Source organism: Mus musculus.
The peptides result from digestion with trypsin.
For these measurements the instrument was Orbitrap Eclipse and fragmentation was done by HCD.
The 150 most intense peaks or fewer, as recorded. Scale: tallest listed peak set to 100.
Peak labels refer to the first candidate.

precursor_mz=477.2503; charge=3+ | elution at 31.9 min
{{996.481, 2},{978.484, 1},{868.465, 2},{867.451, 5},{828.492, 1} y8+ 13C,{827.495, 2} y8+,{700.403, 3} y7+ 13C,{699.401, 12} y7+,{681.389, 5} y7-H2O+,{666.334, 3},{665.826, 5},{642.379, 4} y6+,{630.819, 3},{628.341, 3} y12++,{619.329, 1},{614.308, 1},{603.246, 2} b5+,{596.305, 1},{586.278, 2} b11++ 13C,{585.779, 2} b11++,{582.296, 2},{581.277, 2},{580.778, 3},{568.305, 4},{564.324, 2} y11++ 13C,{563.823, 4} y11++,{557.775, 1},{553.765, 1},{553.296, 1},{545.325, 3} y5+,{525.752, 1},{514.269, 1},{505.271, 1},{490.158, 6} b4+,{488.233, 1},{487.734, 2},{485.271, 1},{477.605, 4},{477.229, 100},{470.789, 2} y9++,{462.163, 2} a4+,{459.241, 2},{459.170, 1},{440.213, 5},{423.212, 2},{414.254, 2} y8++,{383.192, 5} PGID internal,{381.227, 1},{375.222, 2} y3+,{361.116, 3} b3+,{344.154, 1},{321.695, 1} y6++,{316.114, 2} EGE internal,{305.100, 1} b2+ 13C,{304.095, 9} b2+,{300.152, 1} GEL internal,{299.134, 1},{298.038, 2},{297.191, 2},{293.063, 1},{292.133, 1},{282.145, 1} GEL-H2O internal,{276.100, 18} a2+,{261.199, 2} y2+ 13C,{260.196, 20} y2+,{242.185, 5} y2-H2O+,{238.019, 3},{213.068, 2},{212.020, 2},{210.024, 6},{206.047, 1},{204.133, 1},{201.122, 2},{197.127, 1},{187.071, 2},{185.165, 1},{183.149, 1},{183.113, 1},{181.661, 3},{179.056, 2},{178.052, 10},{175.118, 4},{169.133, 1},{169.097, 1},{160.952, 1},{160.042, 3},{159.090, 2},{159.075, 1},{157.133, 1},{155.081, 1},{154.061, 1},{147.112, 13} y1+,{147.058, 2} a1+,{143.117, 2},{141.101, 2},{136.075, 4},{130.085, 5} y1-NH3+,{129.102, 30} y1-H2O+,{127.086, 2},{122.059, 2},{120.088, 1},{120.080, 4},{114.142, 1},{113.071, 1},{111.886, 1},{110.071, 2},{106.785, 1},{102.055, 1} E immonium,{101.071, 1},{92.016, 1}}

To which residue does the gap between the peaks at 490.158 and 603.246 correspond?
A gap of 113.088 fits leucine or isoleucine (L/I), residue mass 113.084.

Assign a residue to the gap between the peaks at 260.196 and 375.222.
The residue mass of aspartate (D) is 115.027, which matches the gap of 115.026.

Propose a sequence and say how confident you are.
[+43.0058]-MEGELKGPGIDIK - strong, 90%